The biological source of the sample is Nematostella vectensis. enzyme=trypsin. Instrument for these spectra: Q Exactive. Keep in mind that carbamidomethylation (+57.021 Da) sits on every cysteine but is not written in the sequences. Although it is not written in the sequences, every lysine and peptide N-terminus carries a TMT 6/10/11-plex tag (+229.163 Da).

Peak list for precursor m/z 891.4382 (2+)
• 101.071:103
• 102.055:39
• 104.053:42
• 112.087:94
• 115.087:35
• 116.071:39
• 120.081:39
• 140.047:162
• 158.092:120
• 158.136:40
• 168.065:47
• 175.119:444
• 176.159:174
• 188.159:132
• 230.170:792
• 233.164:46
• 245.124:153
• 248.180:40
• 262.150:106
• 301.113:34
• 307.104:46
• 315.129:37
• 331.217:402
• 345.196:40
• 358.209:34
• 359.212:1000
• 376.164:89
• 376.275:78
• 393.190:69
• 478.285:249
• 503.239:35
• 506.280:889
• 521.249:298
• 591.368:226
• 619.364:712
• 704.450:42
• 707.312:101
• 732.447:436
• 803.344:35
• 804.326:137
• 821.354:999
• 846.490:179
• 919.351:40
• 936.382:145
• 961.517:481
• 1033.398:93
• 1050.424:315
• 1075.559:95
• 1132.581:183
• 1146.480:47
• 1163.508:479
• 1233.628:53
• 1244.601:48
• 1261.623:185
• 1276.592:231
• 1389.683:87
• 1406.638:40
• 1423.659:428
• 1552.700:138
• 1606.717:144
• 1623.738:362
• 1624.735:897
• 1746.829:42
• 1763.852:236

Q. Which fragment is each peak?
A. imm(Q) (101.07) | imm(E) (102.06) | imm(M) (104.05) | imm(R-NH3) (112.09) | imm(F) (120.08) | y1-NH3+ (158.09) | y1+ (175.12) | whole tag (230.17) | y2-NH3+ (245.12) | y2+ (262.15) | int. NGE (301.11) | int. GEQ (315.13) | a1+ (331.22) | b1+ (359.21) | y3-NH3+ (376.16) | y3+ (393.19) | a2+ (478.29) | y4-H2O+ (503.24) | b2+ (506.28) | y4+ (521.25) | a3+ (591.37) | b3+ (619.36) | a4+ (704.45) | y6+ (707.31) | b4+ (732.45) | y7-H2O+ (803.34) | y7-NH3+ (804.33) | y7+ (821.35) | b5+ (846.49) | y8-NH3+ (919.35) | y8+ (936.38) | b6+ (961.52) | y9-NH3+ (1033.40) | y9+ (1050.42) | b7+ (1075.56) | b8+ (1132.58) | y10-NH3+ (1146.48) | y10+ (1163.51) | a9+ (1233.63) | b9-NH3+ (1244.60) | b9+ (1261.62) | y11+ (1276.59) | b10+ (1389.68) | y12-NH3+ (1406.64) | y12+ (1423.66)

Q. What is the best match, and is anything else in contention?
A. EFILNDNGEQMSR (99%)

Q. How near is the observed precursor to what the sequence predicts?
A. Theory gives m/z 891.4381; the error is then +0.1 ppm.